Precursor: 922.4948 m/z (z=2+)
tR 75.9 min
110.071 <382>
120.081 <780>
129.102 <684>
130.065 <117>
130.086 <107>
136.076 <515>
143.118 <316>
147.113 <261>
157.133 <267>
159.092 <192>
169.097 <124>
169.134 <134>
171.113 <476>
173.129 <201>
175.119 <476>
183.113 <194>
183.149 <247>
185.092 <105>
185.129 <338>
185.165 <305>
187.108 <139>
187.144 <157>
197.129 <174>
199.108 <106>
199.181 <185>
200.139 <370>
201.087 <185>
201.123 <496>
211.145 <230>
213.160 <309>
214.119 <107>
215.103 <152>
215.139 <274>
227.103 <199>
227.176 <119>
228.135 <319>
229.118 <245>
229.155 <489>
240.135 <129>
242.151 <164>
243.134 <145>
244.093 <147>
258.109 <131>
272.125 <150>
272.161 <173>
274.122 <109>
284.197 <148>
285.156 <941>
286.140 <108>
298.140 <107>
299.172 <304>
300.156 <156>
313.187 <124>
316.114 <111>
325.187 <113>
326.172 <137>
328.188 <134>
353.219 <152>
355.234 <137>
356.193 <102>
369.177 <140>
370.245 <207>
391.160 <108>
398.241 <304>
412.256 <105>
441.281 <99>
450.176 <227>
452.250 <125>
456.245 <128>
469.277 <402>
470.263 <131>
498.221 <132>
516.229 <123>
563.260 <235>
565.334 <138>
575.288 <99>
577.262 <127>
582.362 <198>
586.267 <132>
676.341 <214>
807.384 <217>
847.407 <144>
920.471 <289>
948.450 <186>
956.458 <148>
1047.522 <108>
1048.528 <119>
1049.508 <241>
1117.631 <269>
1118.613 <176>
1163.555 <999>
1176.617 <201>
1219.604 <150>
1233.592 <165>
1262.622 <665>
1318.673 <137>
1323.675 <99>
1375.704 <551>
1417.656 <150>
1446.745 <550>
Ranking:
1. AVNIALVNELMLLC[+57.0215]DR	0.99
PTMs: carbamidomethylation on C14
Elemental formula: C79H138N22O24S2
Mass error: +3.0 ppm
Cleavages seen: 13 of 15
Measured neutral mass: 1842.975 Da
Order not shown by the fragments: A1-V2, C14-D15
Peak identities:
ion	m/z
y1	175.12
y3	450.18
y4	563.26
y5	676.34
y6	807.38
y7	920.47
y8	1049.51
y9	1163.56
y10	1262.62
y11	1375.70
y12	1446.75
b2	171.11
b3	285.16
b4	398.24
b5	469.28
b6	582.36
b5-NH3	452.25
b6-NH3	565.33
a2	143.12
a4	370.25
a5	441.28
internal-ALV	284.20
internal-NIA	299.17
internal-NIAL	412.26
internal-LVNE	456.25

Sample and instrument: The peptides result from digestion with trypsin. Tandem mass spectra were obtained on Orbitrap Exploris 480 by means of HCD fragmentation.